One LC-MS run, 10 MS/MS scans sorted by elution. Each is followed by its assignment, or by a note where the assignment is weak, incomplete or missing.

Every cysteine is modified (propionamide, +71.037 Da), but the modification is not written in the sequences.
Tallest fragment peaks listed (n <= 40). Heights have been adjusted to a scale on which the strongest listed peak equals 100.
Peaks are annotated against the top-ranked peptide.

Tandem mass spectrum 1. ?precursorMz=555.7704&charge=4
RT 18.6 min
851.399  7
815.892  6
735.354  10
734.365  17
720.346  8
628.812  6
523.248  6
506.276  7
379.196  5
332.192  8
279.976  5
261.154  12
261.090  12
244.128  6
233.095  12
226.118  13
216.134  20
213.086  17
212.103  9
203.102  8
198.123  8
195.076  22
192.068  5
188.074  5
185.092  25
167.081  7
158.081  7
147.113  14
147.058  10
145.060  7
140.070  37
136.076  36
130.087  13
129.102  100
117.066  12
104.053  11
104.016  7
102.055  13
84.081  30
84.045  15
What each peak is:
m/z 147.113: y(1)
m/z 261.154: y(2)
m/z 216.134: b(2)
m/z 815.892: b(17)²⁺
m/z 129.102: y(1)-H2O
m/z 130.087: y(1)-NH3
m/z 244.128: y(2)-NH3
m/z 734.365: y(15)-NH3²⁺
m/z 198.123: b(2)-H2O
m/z 84.045: E-H2O immonium
m/z 84.081: K-NH3 immonium
m/z 102.055: E immonium
m/z 104.053: M immonium
Top hit: KSTCSSAAPSAPAPAMTISENK
Match confidence: 0.60

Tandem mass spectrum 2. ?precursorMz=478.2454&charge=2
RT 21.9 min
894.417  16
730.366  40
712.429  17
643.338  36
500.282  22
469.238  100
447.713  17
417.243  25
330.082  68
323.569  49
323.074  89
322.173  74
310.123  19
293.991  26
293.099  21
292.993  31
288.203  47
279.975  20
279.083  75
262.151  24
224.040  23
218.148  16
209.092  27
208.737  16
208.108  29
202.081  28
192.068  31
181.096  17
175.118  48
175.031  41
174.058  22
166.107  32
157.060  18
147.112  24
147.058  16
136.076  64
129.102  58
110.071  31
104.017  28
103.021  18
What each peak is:
m/z 175.118: y(1)
m/z 288.203: y(2)
m/z 417.243: y(3)
m/z 643.338: y(5)
m/z 322.173: y(5)²⁺
m/z 730.366: y(6)
m/z 208.108: b(2)-H2O
m/z 209.092: b(2)-NH3
m/z 469.238: prec-H2O²⁺
Top hit: QPSPEELR
Match confidence: 0.99
Bond coverage: 5 of 7 | Species: Mus musculus

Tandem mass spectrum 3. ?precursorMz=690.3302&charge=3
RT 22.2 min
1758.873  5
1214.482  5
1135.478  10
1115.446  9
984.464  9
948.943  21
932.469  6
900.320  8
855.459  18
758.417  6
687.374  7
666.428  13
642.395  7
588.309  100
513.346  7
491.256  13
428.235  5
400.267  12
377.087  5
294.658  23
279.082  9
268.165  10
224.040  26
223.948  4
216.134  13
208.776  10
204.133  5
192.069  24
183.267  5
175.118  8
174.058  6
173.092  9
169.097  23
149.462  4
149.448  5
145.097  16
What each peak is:
m/z 175.118: y(1)
m/z 400.267: y(3)
m/z 513.346: y(4)
m/z 642.395: y(5)
m/z 948.943: y(16)²⁺
m/z 984.464: y(17)²⁺
m/z 173.092: b(2)
m/z 1135.478: b(11)
m/z 145.097: a(2)
Top hit: TASETRSEGSEYEEIPKR
Match confidence: 0.90
Bond coverage: 7 of 17 | Species: Mus musculus

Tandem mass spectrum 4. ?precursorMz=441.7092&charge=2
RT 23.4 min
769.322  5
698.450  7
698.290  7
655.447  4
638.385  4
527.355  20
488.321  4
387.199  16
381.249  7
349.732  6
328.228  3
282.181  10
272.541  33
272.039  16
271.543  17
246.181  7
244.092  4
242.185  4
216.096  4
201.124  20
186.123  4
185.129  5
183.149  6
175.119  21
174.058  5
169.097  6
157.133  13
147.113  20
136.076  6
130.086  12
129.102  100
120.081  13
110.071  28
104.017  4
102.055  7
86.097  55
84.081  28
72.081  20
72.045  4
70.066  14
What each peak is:
m/z 175.119: y(1)
m/z 698.290: y(5)
m/z 769.322: y(6)
m/z 185.129: b(2)
m/z 157.133: a(2)
m/z 86.097: L/I immonium
m/z 120.081: F immonium
Top hit: IASDCFR
Match confidence: 0.90
Bond coverage: 3 of 6

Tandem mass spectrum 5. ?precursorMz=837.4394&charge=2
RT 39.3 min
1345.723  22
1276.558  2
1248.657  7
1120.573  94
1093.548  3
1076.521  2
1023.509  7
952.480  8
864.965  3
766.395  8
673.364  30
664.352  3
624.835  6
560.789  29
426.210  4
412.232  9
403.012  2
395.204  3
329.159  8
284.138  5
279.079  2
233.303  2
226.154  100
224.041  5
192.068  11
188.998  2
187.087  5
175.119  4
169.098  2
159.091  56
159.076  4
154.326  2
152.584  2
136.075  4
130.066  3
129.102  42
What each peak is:
m/z 175.119: y(1)
m/z 952.480: y(9)
m/z 1023.509: y(10)
m/z 1120.573: y(11)
m/z 560.789: y(11)²⁺
m/z 1248.657: y(12)
m/z 624.835: y(12)²⁺
m/z 1345.723: y(13)
m/z 673.364: y(13)²⁺
m/z 766.395: y(14)²⁺
m/z 329.159: b(3)
m/z 426.210: b(4)
m/z 664.352: y(13)-H2O²⁺
m/z 159.076: internal TG
m/z 169.098: internal PA
m/z 226.154: internal PK
m/z 284.138: internal WP
m/z 412.232: internal WPK
m/z 136.075: Y immonium
m/z 159.091: W immonium
Top hit: AAWPKPAGGYQTITGR
Match confidence: 0.90
Bond coverage: 7 of 15 | Species: Mus musculus

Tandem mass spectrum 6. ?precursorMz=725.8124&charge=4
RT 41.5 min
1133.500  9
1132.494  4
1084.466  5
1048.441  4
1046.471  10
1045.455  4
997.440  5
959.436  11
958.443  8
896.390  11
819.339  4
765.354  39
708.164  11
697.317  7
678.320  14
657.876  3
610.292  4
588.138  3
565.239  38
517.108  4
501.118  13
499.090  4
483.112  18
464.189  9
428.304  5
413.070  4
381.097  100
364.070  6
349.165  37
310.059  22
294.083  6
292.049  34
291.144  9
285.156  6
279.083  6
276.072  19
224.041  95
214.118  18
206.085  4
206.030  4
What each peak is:
m/z 349.165: y(2)
m/z 464.189: y(3)
m/z 565.239: y(4)
m/z 678.320: y(5)
m/z 765.354: y(6)
m/z 896.390: y(7)
m/z 997.440: y(8)
m/z 1084.466: y(9)
m/z 214.118: b(2)
m/z 285.156: b(3)
Top hit: NVACKNGQTNCYQSYSTMSITDCR
Match confidence: 0.90
Bond coverage: 10 of 23 | Species: Bos taurus

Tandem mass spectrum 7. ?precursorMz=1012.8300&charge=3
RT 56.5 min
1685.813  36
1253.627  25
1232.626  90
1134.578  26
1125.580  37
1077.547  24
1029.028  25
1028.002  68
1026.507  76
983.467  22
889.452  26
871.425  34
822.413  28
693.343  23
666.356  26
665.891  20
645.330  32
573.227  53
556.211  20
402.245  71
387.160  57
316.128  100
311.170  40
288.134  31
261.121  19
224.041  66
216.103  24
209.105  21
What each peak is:
m/z 402.245: y(4)
m/z 645.330: y(6)
m/z 889.452: y(8)
m/z 1026.507: y(9)
m/z 1125.580: y(10)
m/z 1253.627: y(11)
m/z 1685.813: y(15)
m/z 1028.002: y(19)²⁺
m/z 1077.547: y(20)²⁺
m/z 1134.578: y(21)²⁺
m/z 1232.626: y(23)²⁺
m/z 316.128: b(2)
m/z 387.160: b(3)
m/z 573.227: b(5)
m/z 288.134: a(2)
m/z 311.170: internal PVN
Top hit: WEAGEPVNVGAQLTTETQVHMLQDGVAR
Match confidence: 0.90
Bond coverage: 13 of 27 | Species: Mus musculus

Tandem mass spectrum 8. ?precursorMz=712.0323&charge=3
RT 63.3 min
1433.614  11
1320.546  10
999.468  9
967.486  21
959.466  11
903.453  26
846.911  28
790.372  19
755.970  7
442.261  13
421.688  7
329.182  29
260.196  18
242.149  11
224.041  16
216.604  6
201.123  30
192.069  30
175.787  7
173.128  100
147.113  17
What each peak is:
m/z 147.113: y(1)
m/z 260.196: y(2)
m/z 790.372: y(13)²⁺
m/z 846.911: y(14)²⁺
m/z 903.453: y(15)²⁺
m/z 967.486: y(16)²⁺
m/z 201.123: b(2)
m/z 329.182: b(3)
m/z 442.261: b(4)
m/z 173.128: a(2)
m/z 242.149: internal LQ
Top hit: SLQLLMDRVDEMSQDIIK
Match confidence: 0.90
Bond coverage: 6 of 17 | Species: Mus musculus

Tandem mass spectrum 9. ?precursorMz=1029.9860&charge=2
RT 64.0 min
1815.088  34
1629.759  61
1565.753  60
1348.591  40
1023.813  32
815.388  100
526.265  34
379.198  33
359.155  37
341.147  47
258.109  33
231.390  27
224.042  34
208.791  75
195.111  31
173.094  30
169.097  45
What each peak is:
m/z 379.198: y(3)
m/z 526.265: y(4)
m/z 1348.591: y(10)
m/z 1629.759: y(13)
m/z 815.388: y(13)²⁺
m/z 173.094: b(2)
m/z 359.155: b(4)
m/z 341.147: b(4)-H2O
m/z 169.097: internal AP
Top hit: TAADAPAIM[Oxidation]NWDLFFTMK
Match confidence: 0.90
Bond coverage: 6 of 17 | Species: Mus musculus

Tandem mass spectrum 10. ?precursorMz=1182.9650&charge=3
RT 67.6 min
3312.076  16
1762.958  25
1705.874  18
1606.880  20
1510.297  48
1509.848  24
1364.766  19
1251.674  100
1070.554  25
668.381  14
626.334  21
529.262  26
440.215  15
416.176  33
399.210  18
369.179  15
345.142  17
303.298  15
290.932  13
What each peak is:
m/z 399.210: y(3)
m/z 668.381: y(6)
m/z 1251.674: y(12)
m/z 626.334: y(12)²⁺
m/z 1364.766: y(13)
m/z 1606.880: y(15)
m/z 1762.958: y(17)
m/z 1509.848: y(27)²⁺
m/z 529.262: b(6)
m/z 369.179: b(4)-H2O
m/z 440.215: b(5)-H2O
m/z 345.142: internal DSAA
Top hit: ALDSAAPTFLLEQQLWGVELLPSSLQAGLVSHR
Match confidence: 0.60

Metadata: The specimen is from Mus musculus. Sample conditions: strain: NIH-3T3; material: fibroblast cells; treatment: retroviral transduction of ARHGAP36-LAP; time: 24 hours after transduction; medium: DMEM with 10% calf serum; extract: LAP tandem affinity purification (anti-GFP and S-protein beads), on-bead digest. Digested with trypsin.